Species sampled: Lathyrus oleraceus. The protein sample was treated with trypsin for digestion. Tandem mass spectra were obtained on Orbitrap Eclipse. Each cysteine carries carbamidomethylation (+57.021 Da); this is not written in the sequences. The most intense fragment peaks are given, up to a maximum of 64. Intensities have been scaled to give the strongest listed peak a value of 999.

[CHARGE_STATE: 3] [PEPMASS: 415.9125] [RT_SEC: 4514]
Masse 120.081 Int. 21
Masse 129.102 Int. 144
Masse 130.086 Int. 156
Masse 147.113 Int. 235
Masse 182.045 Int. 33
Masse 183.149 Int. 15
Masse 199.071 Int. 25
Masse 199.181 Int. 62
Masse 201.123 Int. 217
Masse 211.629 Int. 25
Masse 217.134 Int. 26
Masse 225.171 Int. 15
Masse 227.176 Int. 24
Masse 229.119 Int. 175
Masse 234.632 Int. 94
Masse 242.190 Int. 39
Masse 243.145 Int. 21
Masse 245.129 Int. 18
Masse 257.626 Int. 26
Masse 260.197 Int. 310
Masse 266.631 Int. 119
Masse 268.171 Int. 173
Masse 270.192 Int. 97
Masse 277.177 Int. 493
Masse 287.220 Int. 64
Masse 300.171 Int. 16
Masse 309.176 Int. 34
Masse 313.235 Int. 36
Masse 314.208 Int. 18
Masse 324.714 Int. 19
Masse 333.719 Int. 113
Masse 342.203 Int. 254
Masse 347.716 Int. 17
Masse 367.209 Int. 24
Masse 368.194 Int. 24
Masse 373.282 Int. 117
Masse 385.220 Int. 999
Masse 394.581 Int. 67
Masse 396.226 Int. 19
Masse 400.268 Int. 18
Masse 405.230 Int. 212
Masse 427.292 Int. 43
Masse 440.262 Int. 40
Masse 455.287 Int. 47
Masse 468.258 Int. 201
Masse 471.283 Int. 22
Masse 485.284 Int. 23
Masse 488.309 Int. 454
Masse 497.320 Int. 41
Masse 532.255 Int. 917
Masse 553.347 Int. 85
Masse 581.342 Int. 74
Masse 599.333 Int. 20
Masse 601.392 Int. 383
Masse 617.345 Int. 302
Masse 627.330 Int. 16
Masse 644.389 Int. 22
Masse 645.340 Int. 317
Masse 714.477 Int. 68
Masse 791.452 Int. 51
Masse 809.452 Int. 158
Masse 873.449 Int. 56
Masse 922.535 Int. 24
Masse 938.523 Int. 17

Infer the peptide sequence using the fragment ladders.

The precursor appears at m/z 415.9125 with charge 3+; its neutral mass is 1244.716 Da.

y ladder as read from the C-terminus, with water plus a proton (19.018) as the base:
y1 147.113: +128.095 = K
y2 260.197: +113.084 = L/I
y3 373.282: +113.085 = L/I
y4 488.309: +115.027 = D
y5 601.392: +113.083 = L/I
y6 714.477: +113.085 = L/I
Going from the last y ion to the whole peptide (MH+): 531.25 = residues not identified by this step

b series read N-terminus first; origin at a proton (1.007):
b2 270.192: +269.185 = possibly L/I + R (order not shown)
b3 385.220: +115.028 = D
b4 532.255: +147.035 = M(+15.99)
b5 645.340: +113.085 = L/I
b7 873.449: +228.109 = possibly D + L/I, or E + V, or M + P (order not shown)
The whole peptide (MH+ - H2O) lies 354.26 above the last b ion, matching residues not identified by this step

From these steps alone: (269.185 Da)DM(ox)LLDLLK. L stands for leucine or isoleucine, which have the same mass.

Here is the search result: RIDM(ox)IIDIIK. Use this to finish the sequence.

269.185: RI, 269.185 by calculation
Calculated mass 1244.716 Da; observed 1244.716 Da.

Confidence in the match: confident
Peak labels: {"y1-H2O": 129.102, "y1-NH3": 130.086, "y1": 147.113, "int. II-CO": 199.181, "int. ID-CO": 201.123, "int. II": 227.176, "int. ID": 229.119, "b4-H2O 2+": 257.626, "y2": 260.197, "b4 2+": 266.631, "b2": 270.192, "int. IID": 342.203, "b3-H2O": 367.209, "b3-NH3": 368.194, "y3": 373.282, "b3": 385.220, "prec-CH4SO 3+": 394.581, "int. IIDI": 455.287, "b4-CH4SO": 468.258, "y4-NH3": 471.283, "y4": 488.309, "b4": 532.255, "b5-CH4SO": 581.342, "y5": 601.392, "a5": 617.345, "b5-H2O": 627.330, "b5": 645.340, "y6": 714.477, "b7-CH4SO": 809.452, "b7": 873.449, "b8-CH4SO": 922.535}